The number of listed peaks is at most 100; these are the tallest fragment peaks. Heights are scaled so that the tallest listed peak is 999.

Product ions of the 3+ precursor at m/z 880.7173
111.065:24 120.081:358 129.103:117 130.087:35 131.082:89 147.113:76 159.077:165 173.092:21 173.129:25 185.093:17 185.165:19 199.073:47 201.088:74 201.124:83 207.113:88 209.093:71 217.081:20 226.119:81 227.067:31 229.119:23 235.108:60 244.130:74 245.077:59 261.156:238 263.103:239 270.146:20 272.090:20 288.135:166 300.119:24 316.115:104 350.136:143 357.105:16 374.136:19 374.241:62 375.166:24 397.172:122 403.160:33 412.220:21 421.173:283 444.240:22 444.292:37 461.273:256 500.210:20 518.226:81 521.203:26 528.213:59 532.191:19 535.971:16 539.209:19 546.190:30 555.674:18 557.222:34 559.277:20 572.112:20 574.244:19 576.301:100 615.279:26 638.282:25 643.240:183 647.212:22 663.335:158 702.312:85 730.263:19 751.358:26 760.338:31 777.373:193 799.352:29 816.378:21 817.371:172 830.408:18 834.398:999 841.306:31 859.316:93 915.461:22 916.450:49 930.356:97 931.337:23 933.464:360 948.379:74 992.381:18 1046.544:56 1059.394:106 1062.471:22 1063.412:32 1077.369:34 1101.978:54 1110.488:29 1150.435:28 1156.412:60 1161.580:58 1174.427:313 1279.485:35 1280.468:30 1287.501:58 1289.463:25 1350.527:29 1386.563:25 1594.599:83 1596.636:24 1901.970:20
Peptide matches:
1) ASFDPPSDMDSEAEDLVGNSDSLNK, secure
Modifications: none
Monoisotopic mass: 2639.1181 Da
Error: +4.5 ppm
Protein: Golgin subfamily A member 4 (GOLGA4, Q13439)
Taxon: Homo sapiens
Neutral mass: 2639.130 Da
Order not fixed by the main ion series: A1-S2, F3-D4, D8-M9
Peak identities:
120.08	imm F
129.10	y1-H2O+
130.09	y1-NH3+
131.08	y2++
147.11	y1+
159.08	b2+
173.09	int EA-CO
173.13	int SL-CO
185.09	int PS
199.07	int SE-H2O
201.09	int EA
201.12	int SL
207.11	int SF-CO
217.08	int SE
227.07	int ED-H2O
229.12	int DL
235.11	int SF
244.13	y2-NH3+
245.08	int ED
261.16	y2+
263.10	int FD
288.14	b3-H2O+
300.12	int PSD
316.12	int AED
350.14	int SFD
374.24	y3+
397.17	int DPPS
403.16	b4-H2O+
421.17	b4+
461.27	y4+
500.21	b5-H2O+
518.23	b5+
528.21	int PPSDM
546.19	int PSDMD
559.28	y5-NH3+
576.30	y5+
615.28	b6+
643.24	int PPSDMD
663.34	y6+
702.31	b7+
777.37	y7+
817.37	y8-NH3+
834.40	y8+
915.46	y9-H2O+
933.46	y9+
948.38	b9+
1046.54	y10+
1063.41	b10+
1101.98	y21-NH3++
1110.49	y21++
1150.44	b11+
1161.58	y11+
1279.49	b12+
1350.53	b13+
1594.60	b15+

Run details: The sample was taken from Homo sapiens. Peptide fragmentation: HCD.